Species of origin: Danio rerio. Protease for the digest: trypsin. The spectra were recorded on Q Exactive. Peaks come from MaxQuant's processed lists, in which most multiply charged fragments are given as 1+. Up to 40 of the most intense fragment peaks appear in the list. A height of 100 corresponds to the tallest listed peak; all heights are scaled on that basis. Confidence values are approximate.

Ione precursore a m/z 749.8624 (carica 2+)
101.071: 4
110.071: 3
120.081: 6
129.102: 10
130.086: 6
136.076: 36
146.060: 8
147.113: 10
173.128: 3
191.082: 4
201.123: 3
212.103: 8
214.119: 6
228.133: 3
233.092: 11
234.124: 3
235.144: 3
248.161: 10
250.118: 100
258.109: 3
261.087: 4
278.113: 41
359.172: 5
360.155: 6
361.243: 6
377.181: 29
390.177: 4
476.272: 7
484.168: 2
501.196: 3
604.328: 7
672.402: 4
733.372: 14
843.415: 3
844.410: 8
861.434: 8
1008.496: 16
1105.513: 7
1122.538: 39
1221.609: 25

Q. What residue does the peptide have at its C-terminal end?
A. Residue: lysine (K).

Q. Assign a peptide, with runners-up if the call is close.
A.
1. NYVNFQEQDLTK | 99%

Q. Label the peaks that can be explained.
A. 101.071 is imm Q | 120.081 is imm F | 129.102 is y1-H2O | 130.086 is y1-NH3 | 136.076 is imm Y | 147.113 is y1 | 214.119 is internal VN | 248.161 is y2 | 250.118 is a2 | 258.109 is internal QE | 261.087 is b2-NH3 | 278.113 is b2 | 359.172 is b3-H2O | 360.155 is b3-NH3 | 361.243 is y3 | 377.181 is b3 | 390.177 is internal NFQ | 476.272 is y4 | 501.196 is internal QEQD | 604.328 is y5 | 733.372 is y6 | 843.415 is y7-H2O | 844.410 is y7-NH3 | 861.434 is y7 | 1008.496 is y8 | 1105.513 is y9-NH3 | 1122.538 is y9 | 1221.609 is y10